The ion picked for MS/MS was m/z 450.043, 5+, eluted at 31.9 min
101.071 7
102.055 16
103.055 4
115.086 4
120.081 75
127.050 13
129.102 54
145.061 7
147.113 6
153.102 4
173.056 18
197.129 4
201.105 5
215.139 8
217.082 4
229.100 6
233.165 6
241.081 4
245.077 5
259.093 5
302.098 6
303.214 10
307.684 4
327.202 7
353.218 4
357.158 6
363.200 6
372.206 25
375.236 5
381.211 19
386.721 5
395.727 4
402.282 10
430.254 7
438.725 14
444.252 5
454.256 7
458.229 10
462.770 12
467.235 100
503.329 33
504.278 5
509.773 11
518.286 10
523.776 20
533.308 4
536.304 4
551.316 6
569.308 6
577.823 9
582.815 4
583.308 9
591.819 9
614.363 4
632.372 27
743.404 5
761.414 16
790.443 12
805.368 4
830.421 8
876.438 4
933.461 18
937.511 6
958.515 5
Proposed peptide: ELKPTKPMQFLGDEETVRK (high, 99%)
PTMs: none; Chemical formula: C99H164N26O31S; Explained intensity: 79%; Bond coverage: 9 of 18; Protein match: Phosphoglycerate mutase 2 (PGAM2, P15259); Residues: 223-241; Organism: Homo sapiens
Peak labels:
101.07	Imm-Q
102.06	a1
120.08	Imm-F
129.10	y1-H2O
145.06	int(GD-CO)
147.11	y1
173.06	int(GD)
201.11	int(PM-CO)
215.14	a2
217.08	int(DE-CO)
229.10	int(PM)
241.08	int(EE-H2O)
245.08	int(DE)
259.09	int(EE)
302.10	int(GDE)
303.21	y2
307.68	y5-H2O²⁺
327.20	int(KPT)
353.22	b3-H2O
357.16	int(PMQ)
372.21	y6-H2O²⁺
381.21	y6²⁺
402.28	y3
438.73	y7²⁺
454.26	b8-H2O²⁺
458.23	y8-H2O²⁺
467.24	y8²⁺
503.33	y4
518.29	b9-H2O²⁺
523.78	y9²⁺
551.32	b5-H2O
591.82	b10-H2O²⁺
614.36	y5-H2O
632.37	y5
761.41	y6
830.42	y14-H2O²⁺
876.44	y7
933.46	y8

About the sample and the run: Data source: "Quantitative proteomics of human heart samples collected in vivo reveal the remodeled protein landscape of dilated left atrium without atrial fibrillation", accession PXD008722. The analysed material came from Homo sapiens. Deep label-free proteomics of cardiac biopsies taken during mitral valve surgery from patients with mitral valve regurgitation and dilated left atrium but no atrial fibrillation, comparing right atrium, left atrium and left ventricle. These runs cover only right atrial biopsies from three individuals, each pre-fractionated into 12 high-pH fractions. Recorded for this sample: material: right atrium biopsy; clinical group: mitral valve regurgitation; fraction: 5. The protease used was trypsin. Instrument used: Q Exactive. Fragmentation used: HCD.